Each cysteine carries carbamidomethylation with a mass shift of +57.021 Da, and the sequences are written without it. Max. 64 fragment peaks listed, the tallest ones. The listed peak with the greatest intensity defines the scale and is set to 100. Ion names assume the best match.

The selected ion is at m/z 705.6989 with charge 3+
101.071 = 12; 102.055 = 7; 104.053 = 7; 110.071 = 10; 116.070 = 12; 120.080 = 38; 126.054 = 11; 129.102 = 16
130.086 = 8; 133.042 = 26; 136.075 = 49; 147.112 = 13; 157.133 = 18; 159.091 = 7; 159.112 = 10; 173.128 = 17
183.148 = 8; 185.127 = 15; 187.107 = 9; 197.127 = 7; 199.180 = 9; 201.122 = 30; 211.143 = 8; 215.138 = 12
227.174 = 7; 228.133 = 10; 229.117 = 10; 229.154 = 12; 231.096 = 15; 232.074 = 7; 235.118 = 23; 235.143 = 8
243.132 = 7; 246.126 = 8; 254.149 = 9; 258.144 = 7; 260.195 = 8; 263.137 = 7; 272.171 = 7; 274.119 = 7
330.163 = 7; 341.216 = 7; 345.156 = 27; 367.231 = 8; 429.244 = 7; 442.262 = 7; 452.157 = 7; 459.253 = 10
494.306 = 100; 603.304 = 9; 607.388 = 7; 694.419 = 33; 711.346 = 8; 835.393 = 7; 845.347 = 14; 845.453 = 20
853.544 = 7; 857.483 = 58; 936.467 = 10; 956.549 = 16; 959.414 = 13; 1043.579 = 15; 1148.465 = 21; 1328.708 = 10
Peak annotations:
mz,ion
494.306,y4
857.483,y7
136.075,imm(Y)
694.419,y6
201.122,internal LS
345.156,b3
133.042,imm(C(cam))
235.118,internal PH
157.133,a2
173.128,internal LS-CO
956.549,y8
129.102,y1-H2O
1043.579,y9
185.127,b2
147.112,y1
959.414,b9
101.071,imm(Q)
229.117,internal DL
159.112,internal SV-CO
1328.708,y12
110.071,imm(H)
187.107,internal SV
130.086,y1-NH3
183.148,internal IP-CO
235.143,internal VY-CO
260.195,y2
211.143,internal IP
246.126,internal CL-CO
263.137,internal VY
607.388,y5
232.074,internal AC
274.119,internal CL
429.244,y7++
Best hit: LACLSNQGDLSVYSIPHLK
ID confidence: 99%
Modifications: only the fixed ones
Formula: C93H151N25O29S
Calculated monoisotopic mass: 2114.0830 Da
Mass error: -3.9 ppm
Bonds covered: 12 of 18
Source protein: Lethal(2) giant larvae protein homolog 1-like isoform X1 (LOC116296285, A0A6P8I5D4)
Position in protein: 850-868
Specificity: one end was not made by the enzyme

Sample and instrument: This one is from Actinia fragacea. The sample: extract: SDT buffer protein extract, trypsin digest. Proteolytic enzyme: trypsin. Recorded on Q Exactive HF.